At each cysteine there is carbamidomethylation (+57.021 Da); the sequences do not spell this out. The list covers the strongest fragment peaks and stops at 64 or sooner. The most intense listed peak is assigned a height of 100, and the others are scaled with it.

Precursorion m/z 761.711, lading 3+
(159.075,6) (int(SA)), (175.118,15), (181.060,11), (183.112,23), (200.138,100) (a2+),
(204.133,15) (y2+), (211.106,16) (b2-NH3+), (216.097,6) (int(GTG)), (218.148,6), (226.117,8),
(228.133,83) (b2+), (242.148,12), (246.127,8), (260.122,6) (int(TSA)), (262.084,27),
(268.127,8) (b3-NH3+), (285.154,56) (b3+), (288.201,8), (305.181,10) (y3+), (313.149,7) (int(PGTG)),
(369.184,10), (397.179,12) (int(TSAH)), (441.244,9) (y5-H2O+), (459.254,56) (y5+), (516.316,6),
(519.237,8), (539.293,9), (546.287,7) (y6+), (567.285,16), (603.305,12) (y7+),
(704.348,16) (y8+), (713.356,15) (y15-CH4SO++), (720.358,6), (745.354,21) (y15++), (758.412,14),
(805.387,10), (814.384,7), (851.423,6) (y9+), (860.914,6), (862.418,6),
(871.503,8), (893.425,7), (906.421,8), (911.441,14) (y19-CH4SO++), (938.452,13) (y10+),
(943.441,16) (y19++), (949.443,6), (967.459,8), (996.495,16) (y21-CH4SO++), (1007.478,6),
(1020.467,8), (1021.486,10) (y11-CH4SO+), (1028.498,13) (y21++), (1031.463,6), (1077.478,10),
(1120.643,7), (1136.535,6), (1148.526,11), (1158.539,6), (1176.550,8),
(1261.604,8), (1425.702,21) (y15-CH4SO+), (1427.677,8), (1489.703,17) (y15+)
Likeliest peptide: NLGITSAHPGLHM[+15.9949]SFTGSPGTGK (confident, 99%)
Elemental formula: C98H155N29O32S
Theoretical neutral mass: 2282.1114 Da
Intensity explained: 64%
Bond coverage: 12 of 22
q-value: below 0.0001
Source protein: Rubisco expression protein (cbbX, A0A6B9XT36)
Location: 53-75
Protein's organism: Phaeodactylum tricornutum
Observed mass: 2282.111 Da
Stretches of unproven order: N1-L2, T5-H8, P9-M13, P19-G20, G22-K23

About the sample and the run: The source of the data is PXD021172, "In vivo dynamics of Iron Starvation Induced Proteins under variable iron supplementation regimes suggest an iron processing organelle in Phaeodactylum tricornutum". The biological material was derived from Phaeodactylum tricornutum. Sample details: material: cells. Proteolysis was carried out with trypsin. Measured on Q Exactive Plus.